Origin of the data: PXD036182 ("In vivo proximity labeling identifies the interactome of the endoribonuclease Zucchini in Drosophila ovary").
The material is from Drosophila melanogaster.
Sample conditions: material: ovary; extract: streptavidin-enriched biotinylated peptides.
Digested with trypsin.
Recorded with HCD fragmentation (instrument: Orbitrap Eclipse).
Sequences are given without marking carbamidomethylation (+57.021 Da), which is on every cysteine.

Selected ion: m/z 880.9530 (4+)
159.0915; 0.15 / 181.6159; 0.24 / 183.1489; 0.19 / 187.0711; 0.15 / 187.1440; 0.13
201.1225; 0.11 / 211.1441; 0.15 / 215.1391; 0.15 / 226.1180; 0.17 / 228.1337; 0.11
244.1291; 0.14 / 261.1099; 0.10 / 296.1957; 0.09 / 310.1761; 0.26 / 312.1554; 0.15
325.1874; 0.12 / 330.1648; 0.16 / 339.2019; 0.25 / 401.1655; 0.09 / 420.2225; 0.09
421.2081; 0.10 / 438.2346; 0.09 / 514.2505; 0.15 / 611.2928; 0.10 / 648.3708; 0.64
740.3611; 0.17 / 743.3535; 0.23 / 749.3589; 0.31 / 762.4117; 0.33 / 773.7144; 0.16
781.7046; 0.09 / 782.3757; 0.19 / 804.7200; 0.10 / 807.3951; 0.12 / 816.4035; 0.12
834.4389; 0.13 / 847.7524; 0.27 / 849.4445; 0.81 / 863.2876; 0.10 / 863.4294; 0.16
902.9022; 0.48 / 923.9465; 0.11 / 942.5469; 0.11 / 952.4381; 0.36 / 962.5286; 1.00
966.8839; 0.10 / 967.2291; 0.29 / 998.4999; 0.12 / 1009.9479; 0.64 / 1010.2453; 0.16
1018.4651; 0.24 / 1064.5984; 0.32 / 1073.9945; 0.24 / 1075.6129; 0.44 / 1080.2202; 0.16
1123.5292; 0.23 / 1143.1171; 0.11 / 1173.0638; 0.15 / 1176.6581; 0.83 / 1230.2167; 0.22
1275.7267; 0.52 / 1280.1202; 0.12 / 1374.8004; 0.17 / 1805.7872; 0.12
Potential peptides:
1. ADVDLTKRAGECTEEEVDKVVTIISNPLQYK: 0.99
Chemical formula: C151H250N40O54S
Theoretical neutral mass: 3519.7767 Da
Intensity explained: 69%
Bonds covered: 16 of 30
Order not fixed by the main ion series: A1-D2, V3-D4, T6-E16, P27-L28, Y30-K31
Annotation:
mz,ion
310.1761,y2+
438.2346,y3+
648.3708,y5+
762.4117,y6+
849.4445,y7+
962.5286,y8+
1075.6129,y9+
1176.6581,y10+
1275.7267,y11+
1374.8004,y12+
834.4389,y29++++
187.0711,b2+
401.1655,b4+
514.2505,b5+
902.9022,b16++
952.4381,b17++
1009.9479,b18++
1073.9945,b19++
1123.5292,b20++
749.3589,b20+++
1173.0638,b21++
782.3757,b21+++
1280.1202,b23++
420.2225,y3-H2O+
421.2081,y3-NH3+
183.1489,PL-CO internal
187.1440,LT-CO internal
201.1225,VT internal
211.1441,PL internal
215.1391,LT internal
244.1291,DK internal
312.1554,DLT-H2O internal
325.1874,NPL internal
330.1648,DLT internal
339.2019,PLQ internal